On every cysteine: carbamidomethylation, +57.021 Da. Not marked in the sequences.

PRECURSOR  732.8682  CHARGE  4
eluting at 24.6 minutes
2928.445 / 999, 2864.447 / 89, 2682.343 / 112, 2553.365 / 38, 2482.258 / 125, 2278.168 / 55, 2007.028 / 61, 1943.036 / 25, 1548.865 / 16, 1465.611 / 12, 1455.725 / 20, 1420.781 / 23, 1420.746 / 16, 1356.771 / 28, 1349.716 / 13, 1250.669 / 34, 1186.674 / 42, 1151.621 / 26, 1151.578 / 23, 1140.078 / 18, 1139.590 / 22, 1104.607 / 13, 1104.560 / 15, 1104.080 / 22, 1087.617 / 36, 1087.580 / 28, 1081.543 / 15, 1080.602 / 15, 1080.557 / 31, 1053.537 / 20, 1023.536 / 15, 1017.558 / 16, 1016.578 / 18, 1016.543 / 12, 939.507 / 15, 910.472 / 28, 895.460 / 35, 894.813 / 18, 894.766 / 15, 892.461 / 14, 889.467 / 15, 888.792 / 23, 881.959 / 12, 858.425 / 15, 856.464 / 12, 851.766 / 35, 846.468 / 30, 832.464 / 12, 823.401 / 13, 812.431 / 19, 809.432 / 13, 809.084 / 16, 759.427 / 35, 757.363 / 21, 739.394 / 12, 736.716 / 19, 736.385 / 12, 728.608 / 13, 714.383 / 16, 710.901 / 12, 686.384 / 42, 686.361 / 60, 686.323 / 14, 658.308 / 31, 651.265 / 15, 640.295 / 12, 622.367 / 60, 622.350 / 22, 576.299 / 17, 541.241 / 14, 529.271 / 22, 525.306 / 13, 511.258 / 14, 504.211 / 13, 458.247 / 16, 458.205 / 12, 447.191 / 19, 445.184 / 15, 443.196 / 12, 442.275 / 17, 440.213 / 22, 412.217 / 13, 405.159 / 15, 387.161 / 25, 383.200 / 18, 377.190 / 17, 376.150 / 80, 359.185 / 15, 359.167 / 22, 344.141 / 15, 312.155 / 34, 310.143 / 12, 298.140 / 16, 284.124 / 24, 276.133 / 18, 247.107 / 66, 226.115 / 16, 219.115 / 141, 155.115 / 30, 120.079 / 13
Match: M(+15.99)VEAGFATVEDVDKAVVAGLSHPM(+15.99)GPLR
How sure: confident
Molecular formula: C127H206N34O41S2; Theoretical neutral mass: 2927.4521 Da; Precursor mass error: -2.9 ppm; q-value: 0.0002
Assigned peaks:
120.079 imm. F
219.115 a2
247.107 b2
276.133 int(AGF)
312.155 b3-CH4SO
344.141 int(VED)
376.150 b3
412.217 y7^2+
440.213 b5-CH4SO
442.275 y4
445.184 int(TVED)
447.191 b4
504.211 b5
525.306 y5-CH4SO
576.299 y11^2+
622.367 y6-CH4SO
651.265 b6
658.308 b7-CH4SO
686.361 y6
710.901 y14^2+
728.608 prec-NH3^4+
736.385 y21^3+
736.716 y21^3+ 13C
759.427 y7-CH4SO
809.084 y23^3+
809.432 y23^3+ 13C
823.401 y7
832.464 y16^2+
851.766 y25^3+
858.425 b9-CH4SO
881.959 y17^2+
889.467 b17^2+
892.461 y8-H2O
894.813 y26^3+
910.472 y8
939.507 y18^2+
1023.536 y9
1053.537 b21^2+
1080.557 y10
1081.543 y10 13C
1104.080 y21^2+
1139.590 y22^2+
1140.078 y22^2+ 13C
1151.578 y11
1186.674 y12-CH4SO
1250.669 y12
1349.716 y13
1356.771 y14-CH4SO
1420.781 y14
1548.865 y15
1943.036 y19-CH4SO
2007.028 y19
2278.168 y22
2482.258 y24
2553.365 y25
2682.343 y26
2928.445 prec

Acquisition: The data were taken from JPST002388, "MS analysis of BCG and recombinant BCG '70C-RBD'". Sample conditions: organism: Mycobacterium bovis BCG; medium: Sauton medium; extract: SDS-PAGE gel band, in-gel trypsin digest. Proteins were digested with trypsin. MS used: TripleTOF 5600.